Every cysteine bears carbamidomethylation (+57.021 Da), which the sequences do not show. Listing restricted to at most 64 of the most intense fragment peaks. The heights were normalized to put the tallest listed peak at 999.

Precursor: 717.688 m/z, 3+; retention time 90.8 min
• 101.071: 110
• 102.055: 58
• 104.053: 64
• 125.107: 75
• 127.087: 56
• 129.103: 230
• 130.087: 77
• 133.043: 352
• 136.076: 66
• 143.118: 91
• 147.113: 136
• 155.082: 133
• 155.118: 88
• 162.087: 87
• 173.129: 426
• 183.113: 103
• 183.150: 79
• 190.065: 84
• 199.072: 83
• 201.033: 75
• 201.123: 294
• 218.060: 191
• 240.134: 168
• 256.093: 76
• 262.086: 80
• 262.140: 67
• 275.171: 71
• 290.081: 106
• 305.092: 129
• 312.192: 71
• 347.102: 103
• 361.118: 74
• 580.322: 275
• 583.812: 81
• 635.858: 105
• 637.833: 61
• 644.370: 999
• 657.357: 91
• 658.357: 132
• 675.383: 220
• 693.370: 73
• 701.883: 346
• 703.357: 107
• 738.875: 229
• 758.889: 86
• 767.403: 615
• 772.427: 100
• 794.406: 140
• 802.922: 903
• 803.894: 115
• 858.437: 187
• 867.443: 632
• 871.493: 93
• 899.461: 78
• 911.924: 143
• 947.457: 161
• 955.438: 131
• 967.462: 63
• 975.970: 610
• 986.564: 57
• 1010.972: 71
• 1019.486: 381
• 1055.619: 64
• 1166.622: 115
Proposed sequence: LSGCEAMDSQALVRCLRGK, 99%
Modifications: only the fixed ones | Elemental formula: C86H151N29O29S3 | Theoretical neutral mass: 2150.0395 Da | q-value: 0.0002 | Species: Mus musculus | Residues whose order the peaks leave open: S9-G18
Interpreted peaks:
* 101.071 = imm. Q
* 102.055 = imm. E
* 104.053 = imm. M
* 129.103 = y1-H2O
* 130.087 = y1-NH3
* 133.043 = imm. C(cam)
* 147.113 = y1
* 173.129 = a2
* 183.113 = b2-H2O
* 190.065 = internal-GC-CO
* 201.123 = b2
* 218.060 = internal-GC
* 240.134 = b3-H2O
* 262.086 = internal-CE-CO
* 290.081 = internal-CE
* 305.092 = internal-SGC
* 347.102 = internal-GCE
* 361.118 = internal-CEA
* 635.858 = y11-NH3^2
* 644.370 = y11^2
* 693.370 = y12-NH3^2
* 701.883 = y12^2
* 758.889 = y13-NH3^2
* 767.403 = y13^2
* 772.427 = y6-NH3
* 794.406 = y14-NH3^2
* 802.922 = y14^2
* 858.437 = y15-H2O^2
* 867.443 = y15^2
* 871.493 = y7-NH3
* 947.457 = y16^2
* 967.462 = y17-NH3^2
* 975.970 = y17^2
* 1010.972 = y18-NH3^2
* 1019.486 = y18^2
* 1055.619 = y9-NH3

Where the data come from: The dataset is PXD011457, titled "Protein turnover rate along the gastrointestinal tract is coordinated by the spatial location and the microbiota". Organism of origin: Mus musculus. Experimental condition: fraction: SAX fraction pH 11. Proteolysis was carried out with trypsin. MS/MS fragmentation: HCD.